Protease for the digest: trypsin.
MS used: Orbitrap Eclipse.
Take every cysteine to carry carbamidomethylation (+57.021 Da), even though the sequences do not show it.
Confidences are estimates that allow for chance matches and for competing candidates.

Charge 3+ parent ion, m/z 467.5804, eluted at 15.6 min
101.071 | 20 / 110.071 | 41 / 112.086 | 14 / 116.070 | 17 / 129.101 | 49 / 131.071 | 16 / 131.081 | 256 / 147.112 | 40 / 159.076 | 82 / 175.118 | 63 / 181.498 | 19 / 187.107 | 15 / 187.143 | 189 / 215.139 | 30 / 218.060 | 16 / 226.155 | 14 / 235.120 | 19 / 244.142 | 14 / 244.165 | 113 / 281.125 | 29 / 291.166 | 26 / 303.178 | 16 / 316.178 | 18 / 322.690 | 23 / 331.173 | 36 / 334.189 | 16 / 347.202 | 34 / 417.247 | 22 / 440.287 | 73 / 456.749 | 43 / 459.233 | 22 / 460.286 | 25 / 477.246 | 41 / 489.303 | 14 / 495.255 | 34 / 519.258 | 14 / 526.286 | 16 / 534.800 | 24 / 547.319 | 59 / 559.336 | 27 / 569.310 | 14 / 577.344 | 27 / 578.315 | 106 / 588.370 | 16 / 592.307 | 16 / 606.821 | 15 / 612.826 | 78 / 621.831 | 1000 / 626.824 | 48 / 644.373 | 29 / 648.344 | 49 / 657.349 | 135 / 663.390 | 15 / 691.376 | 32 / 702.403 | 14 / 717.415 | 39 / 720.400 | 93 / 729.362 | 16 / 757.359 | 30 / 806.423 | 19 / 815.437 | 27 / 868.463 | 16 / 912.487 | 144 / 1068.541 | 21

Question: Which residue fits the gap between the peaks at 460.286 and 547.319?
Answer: The gap equals 87.033 and corresponds to serine (S), which has a residue mass of 87.032.

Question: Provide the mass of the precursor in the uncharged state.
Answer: 1399.719 Da; that is (m/z − 1.00728) times 3.

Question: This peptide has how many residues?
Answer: Its length is 15 residues.

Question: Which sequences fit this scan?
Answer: SASSRPGGGPSLTAR [almost certain, 99%]

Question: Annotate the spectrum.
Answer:
112.09	Imm-R-NH3
131.08	a2
159.08	b2
175.12	y1
187.14	internal LT-CO
215.14	internal LT
244.14	internal SR
322.69	y6^2
331.17	internal SSR
347.20	y3
456.75	y10^2
460.29	y4
519.26	b12-NH3^2
526.29	y11-NH3^2
534.80	y11^2
547.32	y5
569.31	y12-H2O^2
578.32	y12^2
612.83	y13-H2O^2
621.83	y13^2
644.37	y6
648.34	y14-H2O^2
657.35	y14^2
729.36	a9
757.36	b9
815.44	y9
912.49	y10
Probably co-isolated: GCEVVVSGK, charge 2, m/z 467.74; its peaks: y1 147.11, b2 218.06, y3 291.17, y5 489.30, y6 588.37, y7 717.42